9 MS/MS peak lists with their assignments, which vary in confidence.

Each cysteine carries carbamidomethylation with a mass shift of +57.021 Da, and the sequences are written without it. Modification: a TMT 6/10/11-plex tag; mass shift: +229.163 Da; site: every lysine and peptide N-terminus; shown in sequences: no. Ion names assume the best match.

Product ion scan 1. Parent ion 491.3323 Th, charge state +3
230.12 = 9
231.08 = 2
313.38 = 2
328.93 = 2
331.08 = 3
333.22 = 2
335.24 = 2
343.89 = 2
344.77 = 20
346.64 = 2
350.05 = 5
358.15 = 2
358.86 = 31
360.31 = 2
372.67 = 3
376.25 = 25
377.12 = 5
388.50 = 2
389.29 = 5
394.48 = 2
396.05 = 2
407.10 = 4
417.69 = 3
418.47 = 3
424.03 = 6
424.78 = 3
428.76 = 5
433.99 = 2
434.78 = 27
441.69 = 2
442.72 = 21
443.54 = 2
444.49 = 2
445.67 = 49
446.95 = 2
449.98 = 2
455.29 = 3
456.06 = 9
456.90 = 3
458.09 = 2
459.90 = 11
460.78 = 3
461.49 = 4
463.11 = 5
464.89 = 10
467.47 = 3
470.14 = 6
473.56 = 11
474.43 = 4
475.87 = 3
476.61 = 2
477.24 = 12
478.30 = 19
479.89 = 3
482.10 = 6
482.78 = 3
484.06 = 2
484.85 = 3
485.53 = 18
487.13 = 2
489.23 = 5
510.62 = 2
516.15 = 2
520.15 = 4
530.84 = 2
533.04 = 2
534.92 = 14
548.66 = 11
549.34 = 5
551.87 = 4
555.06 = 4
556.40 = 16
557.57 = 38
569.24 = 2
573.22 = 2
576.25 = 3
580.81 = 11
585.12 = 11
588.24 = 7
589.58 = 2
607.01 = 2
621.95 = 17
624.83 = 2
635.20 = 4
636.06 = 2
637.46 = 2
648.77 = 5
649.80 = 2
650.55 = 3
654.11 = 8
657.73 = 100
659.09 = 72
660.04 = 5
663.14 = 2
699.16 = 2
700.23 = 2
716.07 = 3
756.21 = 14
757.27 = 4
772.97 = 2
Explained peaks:
- y1, 376.25
- y3, 588.24
- y4, 659.09
- y5, 756.21
- y6^2+, 557.57
- b1, 358.86
- b4^2+, 442.72
- b6^2+, 548.66
- y1 13C, 377.12
- y4 13C, 660.04
- y5 13C, 757.27
Rank 1: EKPAVLK 0.45

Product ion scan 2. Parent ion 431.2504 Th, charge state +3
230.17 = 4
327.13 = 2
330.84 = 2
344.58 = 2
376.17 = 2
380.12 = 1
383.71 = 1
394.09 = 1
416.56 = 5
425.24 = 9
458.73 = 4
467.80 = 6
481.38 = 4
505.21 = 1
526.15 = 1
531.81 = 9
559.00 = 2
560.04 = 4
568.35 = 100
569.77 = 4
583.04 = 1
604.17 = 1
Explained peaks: -
Rank 1: unassigned

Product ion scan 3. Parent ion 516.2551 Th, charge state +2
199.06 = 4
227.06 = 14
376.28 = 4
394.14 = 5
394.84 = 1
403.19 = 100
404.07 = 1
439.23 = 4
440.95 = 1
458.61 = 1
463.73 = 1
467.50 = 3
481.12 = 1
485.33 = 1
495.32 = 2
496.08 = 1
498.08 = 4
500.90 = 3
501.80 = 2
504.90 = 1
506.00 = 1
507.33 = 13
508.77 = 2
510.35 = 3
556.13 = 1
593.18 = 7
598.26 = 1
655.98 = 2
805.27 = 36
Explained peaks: -
Rank 1: unidentified

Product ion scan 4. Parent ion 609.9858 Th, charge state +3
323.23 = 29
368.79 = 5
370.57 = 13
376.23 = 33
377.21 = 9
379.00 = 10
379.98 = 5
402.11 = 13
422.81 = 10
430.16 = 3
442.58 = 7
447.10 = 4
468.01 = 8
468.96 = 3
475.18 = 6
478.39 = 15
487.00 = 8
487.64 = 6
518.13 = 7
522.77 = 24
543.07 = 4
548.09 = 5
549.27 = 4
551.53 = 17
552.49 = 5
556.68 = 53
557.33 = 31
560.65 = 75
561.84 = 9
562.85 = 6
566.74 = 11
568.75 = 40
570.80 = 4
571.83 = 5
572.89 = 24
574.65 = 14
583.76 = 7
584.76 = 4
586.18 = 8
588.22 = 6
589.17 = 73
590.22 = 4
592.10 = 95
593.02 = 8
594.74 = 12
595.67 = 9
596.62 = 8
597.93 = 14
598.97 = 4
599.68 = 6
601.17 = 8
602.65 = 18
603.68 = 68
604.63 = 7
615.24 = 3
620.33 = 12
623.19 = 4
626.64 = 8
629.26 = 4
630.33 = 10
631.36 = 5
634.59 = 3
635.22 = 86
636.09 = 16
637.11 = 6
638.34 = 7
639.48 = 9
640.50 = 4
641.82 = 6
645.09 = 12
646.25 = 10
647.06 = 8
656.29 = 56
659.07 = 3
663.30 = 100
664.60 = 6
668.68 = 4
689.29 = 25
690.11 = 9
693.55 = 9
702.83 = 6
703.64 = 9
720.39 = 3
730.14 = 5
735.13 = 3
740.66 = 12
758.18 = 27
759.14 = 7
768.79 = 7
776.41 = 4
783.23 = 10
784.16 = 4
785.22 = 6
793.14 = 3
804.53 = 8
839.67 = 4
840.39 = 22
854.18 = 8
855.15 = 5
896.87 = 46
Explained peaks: -
Rank 1: not identified

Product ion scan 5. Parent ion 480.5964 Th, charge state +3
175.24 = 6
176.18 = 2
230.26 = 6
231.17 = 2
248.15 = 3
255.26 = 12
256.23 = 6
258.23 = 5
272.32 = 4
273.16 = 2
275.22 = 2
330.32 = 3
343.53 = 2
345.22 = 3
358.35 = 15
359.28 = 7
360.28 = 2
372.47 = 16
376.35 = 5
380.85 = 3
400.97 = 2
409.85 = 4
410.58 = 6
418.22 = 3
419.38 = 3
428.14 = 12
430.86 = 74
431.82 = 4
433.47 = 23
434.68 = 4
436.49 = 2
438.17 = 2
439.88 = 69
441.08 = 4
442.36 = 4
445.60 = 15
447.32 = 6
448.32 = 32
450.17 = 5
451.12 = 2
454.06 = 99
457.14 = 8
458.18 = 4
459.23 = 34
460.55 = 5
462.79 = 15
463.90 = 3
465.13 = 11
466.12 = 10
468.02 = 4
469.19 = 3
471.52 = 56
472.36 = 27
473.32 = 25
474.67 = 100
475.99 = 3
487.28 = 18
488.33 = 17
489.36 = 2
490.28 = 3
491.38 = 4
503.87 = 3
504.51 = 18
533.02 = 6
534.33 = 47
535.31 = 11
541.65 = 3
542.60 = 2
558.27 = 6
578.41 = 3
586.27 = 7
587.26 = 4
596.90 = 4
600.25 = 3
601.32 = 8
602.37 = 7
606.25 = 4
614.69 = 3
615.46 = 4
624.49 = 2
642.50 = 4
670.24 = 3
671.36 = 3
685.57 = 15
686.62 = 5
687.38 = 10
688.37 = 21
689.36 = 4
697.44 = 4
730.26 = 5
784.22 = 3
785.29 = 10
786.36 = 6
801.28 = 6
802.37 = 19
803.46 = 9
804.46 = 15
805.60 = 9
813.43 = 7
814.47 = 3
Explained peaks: -
Rank 1: no peptide assigned

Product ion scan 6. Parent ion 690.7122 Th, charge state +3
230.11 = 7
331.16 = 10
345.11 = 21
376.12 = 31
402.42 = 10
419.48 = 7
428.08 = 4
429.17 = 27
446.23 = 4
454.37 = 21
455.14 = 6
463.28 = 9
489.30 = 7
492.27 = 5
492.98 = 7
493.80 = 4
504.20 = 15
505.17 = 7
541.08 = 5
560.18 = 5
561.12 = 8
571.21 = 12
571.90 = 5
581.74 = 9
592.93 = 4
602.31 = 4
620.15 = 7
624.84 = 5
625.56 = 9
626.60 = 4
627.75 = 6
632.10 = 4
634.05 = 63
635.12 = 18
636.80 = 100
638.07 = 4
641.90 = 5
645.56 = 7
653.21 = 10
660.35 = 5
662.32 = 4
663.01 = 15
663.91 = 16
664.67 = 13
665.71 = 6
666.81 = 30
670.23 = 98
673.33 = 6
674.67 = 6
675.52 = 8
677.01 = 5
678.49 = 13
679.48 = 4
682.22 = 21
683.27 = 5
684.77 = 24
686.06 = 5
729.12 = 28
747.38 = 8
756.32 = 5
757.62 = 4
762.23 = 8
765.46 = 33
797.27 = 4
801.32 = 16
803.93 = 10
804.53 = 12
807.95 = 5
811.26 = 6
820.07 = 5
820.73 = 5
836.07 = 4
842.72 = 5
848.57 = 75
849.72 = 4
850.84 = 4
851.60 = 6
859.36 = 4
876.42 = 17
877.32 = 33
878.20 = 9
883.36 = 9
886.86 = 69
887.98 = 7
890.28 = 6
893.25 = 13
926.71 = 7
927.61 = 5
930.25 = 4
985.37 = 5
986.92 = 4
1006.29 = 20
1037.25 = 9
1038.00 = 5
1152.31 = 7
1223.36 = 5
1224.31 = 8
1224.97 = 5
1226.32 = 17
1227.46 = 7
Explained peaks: -
Rank 1: no peptide assigned

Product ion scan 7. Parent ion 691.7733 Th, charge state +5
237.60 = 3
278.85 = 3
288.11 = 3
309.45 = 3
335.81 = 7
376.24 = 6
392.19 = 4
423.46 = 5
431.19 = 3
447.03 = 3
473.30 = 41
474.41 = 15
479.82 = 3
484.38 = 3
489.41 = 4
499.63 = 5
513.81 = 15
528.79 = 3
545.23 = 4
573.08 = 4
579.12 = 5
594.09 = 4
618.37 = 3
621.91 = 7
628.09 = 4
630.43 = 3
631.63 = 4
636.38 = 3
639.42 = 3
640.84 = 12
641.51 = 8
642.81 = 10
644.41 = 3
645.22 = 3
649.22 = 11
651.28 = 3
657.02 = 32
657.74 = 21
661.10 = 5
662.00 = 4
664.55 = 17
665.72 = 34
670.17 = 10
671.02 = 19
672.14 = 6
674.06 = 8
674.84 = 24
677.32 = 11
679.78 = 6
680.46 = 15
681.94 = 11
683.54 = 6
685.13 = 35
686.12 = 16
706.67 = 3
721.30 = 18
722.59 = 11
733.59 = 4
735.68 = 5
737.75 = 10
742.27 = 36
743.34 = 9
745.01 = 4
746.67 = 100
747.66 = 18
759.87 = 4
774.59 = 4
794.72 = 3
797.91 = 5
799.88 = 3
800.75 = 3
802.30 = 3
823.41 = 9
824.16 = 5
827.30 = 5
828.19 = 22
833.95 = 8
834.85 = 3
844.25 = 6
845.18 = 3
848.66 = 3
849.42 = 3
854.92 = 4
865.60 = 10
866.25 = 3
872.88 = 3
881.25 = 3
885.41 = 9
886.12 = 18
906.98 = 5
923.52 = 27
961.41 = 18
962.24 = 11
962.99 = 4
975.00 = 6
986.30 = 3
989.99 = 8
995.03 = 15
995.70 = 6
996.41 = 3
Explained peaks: -
Rank 1: no confident match

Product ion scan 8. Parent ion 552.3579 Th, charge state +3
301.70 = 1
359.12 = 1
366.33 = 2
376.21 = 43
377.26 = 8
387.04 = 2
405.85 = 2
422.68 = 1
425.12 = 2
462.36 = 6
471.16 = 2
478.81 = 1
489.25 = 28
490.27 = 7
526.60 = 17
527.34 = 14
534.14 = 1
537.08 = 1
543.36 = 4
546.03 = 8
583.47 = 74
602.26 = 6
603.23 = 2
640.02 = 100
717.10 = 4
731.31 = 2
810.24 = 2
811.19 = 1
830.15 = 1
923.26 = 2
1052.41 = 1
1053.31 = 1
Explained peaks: -
Rank 1: not identified

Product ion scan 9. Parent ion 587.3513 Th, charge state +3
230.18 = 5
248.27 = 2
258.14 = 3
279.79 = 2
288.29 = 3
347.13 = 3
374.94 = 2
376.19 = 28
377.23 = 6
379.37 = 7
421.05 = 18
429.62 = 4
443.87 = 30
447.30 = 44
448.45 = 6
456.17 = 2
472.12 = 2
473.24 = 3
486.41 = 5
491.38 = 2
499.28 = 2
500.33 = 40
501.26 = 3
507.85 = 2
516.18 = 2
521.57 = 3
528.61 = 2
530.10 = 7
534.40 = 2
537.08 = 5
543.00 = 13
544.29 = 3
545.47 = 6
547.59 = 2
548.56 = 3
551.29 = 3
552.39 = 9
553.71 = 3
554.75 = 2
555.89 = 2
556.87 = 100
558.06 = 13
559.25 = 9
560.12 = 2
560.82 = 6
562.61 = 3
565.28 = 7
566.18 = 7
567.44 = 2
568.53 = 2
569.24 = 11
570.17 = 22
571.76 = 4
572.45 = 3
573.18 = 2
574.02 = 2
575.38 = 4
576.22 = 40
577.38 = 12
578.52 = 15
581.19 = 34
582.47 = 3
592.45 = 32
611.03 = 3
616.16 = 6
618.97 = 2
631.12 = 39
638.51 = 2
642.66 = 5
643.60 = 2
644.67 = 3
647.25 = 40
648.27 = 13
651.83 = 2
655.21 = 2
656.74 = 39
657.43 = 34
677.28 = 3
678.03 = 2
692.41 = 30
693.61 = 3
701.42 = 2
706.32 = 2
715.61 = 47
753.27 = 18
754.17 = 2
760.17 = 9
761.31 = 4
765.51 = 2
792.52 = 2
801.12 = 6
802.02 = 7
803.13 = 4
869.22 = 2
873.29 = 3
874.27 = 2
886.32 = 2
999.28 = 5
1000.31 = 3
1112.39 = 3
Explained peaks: -
Rank 1: unidentified

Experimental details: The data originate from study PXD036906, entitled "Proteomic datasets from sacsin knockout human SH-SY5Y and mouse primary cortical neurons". Origin (species): Mus musculus. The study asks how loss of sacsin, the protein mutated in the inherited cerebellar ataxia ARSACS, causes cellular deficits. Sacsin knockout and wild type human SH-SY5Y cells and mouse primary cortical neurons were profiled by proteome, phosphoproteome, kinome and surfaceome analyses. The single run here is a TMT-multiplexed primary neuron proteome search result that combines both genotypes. Proteolysis was carried out with trypsin. Which fragmentation method? CID. Low-resolution MS/MS; allow 0.5 m/z on fragment masses.